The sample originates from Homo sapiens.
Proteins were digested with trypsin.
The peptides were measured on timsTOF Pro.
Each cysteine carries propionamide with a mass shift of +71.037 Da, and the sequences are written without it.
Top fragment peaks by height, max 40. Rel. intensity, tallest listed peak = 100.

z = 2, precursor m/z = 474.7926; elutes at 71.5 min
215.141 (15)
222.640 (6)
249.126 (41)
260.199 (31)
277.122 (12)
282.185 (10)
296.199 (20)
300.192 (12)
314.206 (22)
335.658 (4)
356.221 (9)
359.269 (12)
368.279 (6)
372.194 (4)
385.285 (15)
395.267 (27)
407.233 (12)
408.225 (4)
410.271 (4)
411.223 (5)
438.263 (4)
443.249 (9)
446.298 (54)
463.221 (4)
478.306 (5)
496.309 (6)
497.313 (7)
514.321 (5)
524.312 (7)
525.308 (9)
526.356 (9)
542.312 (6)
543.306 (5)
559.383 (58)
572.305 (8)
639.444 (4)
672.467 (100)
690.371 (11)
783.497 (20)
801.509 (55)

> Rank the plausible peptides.
FELISVIK
ID confidence: firm, 99%
Close rivals: none close

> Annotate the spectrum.
260.199 y2 | 359.269 y3 | 446.298 y4 | 559.383 y5 | 672.467 y6 | 801.509 y7 | 277.122 b2 | 215.141 y4-NH3 2+ | 783.497 y7-H2O | 372.194 b3-H2O | 572.305 b5-H2O | 249.126 a2 | 296.199 int(LIS-H2O) | 300.192 int(ISV) | 314.206 int(LIS) | 356.221 int(ELI) | 443.249 int(ELIS)

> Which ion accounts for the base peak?
At m/z 672.467: y6, corresponding to the last 6 residues (LISVIK), charge 1+.

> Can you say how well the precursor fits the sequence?
Calculation gives m/z 474.7919, hence an error of +1.6 ppm.